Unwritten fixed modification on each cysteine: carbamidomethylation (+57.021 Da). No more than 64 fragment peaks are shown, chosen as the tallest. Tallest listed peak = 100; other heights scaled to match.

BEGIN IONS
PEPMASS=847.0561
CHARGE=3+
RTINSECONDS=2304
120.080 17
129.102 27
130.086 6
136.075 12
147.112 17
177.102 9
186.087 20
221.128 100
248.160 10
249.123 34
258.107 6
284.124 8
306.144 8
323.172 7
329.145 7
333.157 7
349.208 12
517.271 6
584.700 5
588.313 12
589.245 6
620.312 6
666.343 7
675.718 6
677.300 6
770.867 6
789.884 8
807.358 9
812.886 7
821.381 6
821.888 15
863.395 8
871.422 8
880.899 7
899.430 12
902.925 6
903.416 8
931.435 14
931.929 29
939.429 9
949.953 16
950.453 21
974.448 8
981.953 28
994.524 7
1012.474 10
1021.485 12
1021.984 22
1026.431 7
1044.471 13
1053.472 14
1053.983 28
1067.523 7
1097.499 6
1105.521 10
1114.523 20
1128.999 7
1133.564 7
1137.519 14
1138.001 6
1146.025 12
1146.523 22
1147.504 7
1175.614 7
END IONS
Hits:
#1 TFGQE[Methyl]TGYTWDNRPM[Oxidation]FTQTTK: 80%
Precursor neutral mass: 2538.146 Da
Fragment matches:
- 120.080: imm F
- 129.102: y1-H2O
- 130.086: y1-NH3
- 136.075: imm Y
- 147.112: y1
- 186.087: internal-GQ
- 221.128: a2
- 248.160: y2
- 249.123: b2
- 306.144: b3
- 329.145: internal-GQE[Methyl]
- 333.157: internal-FGQ
- 349.208: y3
- 588.313: y10-CH4SO^2+
- 620.312: y10^2+
- 770.867: y12^2+
- 812.886: y13-NH3^2+
- 821.381: y13^2+
- 899.430: y15-CH4SO^2+
- 902.925: y14^2+
- 931.435: y15^2+
- 931.929: y15^2+ isotope
- 949.953: y16-CH4SO^2+
- 950.453: y16-CH4SO^2+ isotope
- 981.953: y16^2+
- 1021.485: y17-CH4SO^2+
- 1021.984: y17-CH4SO^2+ isotope
- 1044.471: y17-H2O^2+
- 1053.472: y17^2+
- 1053.983: y17^2+ isotope
- 1138.001: b19-NH3^2+
- 1146.025: y19^2+
- 1146.523: b19^2+
- 1175.614: y10-CH4SO

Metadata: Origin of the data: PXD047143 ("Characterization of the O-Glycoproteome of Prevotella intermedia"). Species of origin: Prevotella intermedia ATCC 25611 = DSM 20706. Sample conditions: strain: ATCC 25611. The sample was digested using trypsin. Recorded on Orbitrap Fusion Lumos.